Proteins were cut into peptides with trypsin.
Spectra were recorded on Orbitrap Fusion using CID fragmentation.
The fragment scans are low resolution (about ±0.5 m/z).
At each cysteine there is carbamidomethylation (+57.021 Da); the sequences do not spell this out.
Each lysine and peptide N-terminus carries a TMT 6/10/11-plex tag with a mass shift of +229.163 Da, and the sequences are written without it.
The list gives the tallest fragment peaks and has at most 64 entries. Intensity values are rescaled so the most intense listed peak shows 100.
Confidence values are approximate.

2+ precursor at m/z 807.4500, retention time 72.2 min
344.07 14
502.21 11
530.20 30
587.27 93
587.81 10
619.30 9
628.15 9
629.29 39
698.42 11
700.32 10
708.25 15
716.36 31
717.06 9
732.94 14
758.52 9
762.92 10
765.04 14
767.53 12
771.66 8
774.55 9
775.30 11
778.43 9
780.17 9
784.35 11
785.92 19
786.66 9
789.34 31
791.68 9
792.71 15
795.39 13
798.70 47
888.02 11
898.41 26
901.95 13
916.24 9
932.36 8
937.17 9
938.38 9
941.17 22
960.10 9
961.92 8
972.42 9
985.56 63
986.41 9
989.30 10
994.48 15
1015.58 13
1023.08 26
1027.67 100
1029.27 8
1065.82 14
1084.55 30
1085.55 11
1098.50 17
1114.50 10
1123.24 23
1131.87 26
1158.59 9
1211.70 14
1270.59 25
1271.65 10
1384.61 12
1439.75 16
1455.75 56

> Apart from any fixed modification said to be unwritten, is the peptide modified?
The answer is no.

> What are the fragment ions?
* 587.27 = y5
* 898.41 = y8
* 985.56 = y9
* 1084.55 = y10
* 1270.59 = y11
* 344.07 = b1
* 530.20 = b2
* 629.29 = b3
* 716.36 = b4
* 1027.67 = b7
* 1098.50 = b8
* 1211.70 = b9
* 1439.75 = b11
* 784.35 = y7-NH3
* 795.39 = b5-H2O
* 502.21 = a2
* 798.70 = prec-H2O^2+
* 986.41 = y9 isotope
* 1085.55 = y10 isotope
* 1271.65 = y11 isotope

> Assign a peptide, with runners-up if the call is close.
{"NWVSPVDAIVER": "99%"}

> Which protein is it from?
Leucine--tRNA ligase (leuS, Q8XBN8), residues 584 to 595.